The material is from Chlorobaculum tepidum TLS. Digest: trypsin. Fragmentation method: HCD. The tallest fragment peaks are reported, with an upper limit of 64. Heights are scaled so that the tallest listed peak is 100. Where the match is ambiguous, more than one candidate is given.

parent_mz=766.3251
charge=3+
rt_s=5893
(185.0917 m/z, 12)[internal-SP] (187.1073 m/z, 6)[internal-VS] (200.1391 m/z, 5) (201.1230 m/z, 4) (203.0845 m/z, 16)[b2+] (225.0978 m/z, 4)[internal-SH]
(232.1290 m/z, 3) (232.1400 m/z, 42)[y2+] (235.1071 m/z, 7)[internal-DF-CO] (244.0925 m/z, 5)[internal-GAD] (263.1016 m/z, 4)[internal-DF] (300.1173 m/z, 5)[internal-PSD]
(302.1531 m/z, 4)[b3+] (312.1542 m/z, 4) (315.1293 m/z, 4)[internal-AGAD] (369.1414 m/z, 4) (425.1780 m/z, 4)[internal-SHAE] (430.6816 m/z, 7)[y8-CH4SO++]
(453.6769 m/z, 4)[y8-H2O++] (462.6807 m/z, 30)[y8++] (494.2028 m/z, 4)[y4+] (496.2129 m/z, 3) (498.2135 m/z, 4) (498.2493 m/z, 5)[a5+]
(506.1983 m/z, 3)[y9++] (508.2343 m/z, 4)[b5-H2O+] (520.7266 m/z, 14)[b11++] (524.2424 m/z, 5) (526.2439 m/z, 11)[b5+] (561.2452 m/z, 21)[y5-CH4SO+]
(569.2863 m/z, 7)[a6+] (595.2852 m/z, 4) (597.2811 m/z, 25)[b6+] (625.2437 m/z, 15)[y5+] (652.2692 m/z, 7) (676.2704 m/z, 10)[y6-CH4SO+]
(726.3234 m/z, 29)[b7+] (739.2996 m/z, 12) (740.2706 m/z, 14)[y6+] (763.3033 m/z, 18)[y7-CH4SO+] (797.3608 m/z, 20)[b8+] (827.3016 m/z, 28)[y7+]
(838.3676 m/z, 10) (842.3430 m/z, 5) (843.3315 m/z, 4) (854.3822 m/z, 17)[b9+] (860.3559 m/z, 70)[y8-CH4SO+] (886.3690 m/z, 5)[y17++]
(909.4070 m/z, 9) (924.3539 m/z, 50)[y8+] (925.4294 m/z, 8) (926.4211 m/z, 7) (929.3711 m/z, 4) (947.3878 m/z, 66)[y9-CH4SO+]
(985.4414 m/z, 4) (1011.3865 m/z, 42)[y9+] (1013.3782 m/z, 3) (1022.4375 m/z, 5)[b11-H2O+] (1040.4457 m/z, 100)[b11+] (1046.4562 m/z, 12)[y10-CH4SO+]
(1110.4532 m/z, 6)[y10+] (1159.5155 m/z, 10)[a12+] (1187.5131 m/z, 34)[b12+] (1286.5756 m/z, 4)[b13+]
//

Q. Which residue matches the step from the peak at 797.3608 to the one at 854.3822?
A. The gap comes to 57.0214. The residue that fits is glycine (G), residue mass 57.0215.

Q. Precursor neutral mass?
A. 2295.953 Da; that is (m/z − 1.00728) times 3.

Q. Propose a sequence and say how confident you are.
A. MAVSHAEAGADFVSPSDMM(ox)DGR, high, 95%; alternatively MAVSHAEAGADFVSPSDM(ox)MDGR, very low, 5%
The peaks do not settle the modification site.

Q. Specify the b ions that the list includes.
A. b2, b3, b5, b6, b7, b8, b9, b11, b12 and b13.

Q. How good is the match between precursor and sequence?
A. From the calculated m/z, 766.3259, an error of -1.0 ppm follows.